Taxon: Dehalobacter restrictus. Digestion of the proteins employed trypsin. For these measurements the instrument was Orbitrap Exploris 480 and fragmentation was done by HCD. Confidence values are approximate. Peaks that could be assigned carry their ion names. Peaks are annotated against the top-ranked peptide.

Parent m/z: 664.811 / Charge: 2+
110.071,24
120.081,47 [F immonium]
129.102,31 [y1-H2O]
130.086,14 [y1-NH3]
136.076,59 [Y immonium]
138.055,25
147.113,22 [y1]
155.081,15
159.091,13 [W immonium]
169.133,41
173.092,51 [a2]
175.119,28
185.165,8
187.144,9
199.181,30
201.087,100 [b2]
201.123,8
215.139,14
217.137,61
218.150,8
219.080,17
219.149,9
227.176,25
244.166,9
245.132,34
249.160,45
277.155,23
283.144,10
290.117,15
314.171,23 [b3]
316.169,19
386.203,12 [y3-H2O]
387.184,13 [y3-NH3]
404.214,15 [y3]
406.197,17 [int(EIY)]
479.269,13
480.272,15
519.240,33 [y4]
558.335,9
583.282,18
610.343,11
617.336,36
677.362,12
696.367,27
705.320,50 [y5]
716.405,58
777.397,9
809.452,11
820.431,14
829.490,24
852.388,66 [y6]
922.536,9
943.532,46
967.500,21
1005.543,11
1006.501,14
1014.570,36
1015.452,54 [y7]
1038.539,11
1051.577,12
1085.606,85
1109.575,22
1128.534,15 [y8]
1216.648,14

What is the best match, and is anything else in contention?
AEIYFWDQEK
ID confidence: 0.99
Likely also present: IMAANLVNNLTR (2+, m/z 665.37): 175.119 (y1) | 245.132 (b2) | 316.169 (b3) | 617.336 (y5) | 716.405 (y6) | 829.490 (y7) | 943.532 (y8) | 1014.570 (y9) | 1085.606 (y10) | 1216.648 (y11)